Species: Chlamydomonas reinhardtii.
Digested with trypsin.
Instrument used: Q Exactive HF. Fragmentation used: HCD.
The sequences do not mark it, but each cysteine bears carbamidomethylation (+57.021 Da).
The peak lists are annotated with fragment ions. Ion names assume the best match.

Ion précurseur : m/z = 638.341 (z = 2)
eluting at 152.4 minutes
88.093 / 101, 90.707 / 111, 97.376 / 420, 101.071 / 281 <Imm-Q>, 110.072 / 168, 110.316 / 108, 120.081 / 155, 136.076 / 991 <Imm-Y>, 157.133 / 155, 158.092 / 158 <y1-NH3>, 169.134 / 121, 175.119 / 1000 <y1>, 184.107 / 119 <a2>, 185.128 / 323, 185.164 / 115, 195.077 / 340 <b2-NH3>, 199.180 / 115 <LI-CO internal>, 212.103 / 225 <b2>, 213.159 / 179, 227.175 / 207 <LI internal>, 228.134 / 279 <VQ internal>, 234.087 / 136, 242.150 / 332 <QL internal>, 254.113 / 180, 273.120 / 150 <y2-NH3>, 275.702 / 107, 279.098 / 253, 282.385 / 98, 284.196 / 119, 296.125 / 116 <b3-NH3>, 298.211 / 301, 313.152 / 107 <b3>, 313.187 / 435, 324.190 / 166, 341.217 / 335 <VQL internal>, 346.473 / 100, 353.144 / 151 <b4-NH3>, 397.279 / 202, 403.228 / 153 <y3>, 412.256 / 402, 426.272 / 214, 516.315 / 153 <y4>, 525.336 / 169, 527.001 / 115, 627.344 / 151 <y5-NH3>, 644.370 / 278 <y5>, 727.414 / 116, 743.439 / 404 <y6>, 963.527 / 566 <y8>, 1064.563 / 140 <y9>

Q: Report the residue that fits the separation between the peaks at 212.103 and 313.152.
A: gap=101.049; residue=threonine (T); residue mass=101.048

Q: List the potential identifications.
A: NPTGYVQLIDR (99%)

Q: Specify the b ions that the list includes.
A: b2 and b3.